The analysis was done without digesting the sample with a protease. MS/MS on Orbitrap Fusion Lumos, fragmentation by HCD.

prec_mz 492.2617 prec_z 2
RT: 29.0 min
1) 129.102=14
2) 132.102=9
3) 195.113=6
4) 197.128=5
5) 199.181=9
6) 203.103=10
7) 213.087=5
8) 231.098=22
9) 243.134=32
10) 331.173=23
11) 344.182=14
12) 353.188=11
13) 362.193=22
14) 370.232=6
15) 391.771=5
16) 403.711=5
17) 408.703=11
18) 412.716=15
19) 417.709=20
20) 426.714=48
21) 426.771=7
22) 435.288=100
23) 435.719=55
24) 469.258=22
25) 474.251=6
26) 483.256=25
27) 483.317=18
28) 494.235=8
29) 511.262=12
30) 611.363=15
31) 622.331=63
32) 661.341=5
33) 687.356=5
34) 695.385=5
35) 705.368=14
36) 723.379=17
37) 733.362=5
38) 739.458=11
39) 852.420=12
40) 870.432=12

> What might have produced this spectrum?
- SSRYKTEL: 98%

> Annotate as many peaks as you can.
ion	m/z
b5	622.331
b7^2+	426.714
y2-18	243.134
precursor-18^2+	483.256
b3	331.173
y3	362.193
internal TE	231.098
b7-18^2+	417.709
b6	723.379
b6-18	705.368
y3-18	344.182
b7	852.420
b6-18^2+	353.188
internal TE-28	203.103
y1	132.102
b4	494.235
internal TE-18	213.087
a6	695.385

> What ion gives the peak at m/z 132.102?
m/z 132.102 is y1: the last residue (L), charge 1+.

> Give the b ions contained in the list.
b3, b4, b5, b6 and b7.

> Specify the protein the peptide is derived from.
mRNA decay activator protein ZFP36L1 (ZFP36L1, Q07352), residues 112 to 119.

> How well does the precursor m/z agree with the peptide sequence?
By calculation the m/z is 492.2615, which means an error of +0.5 ppm.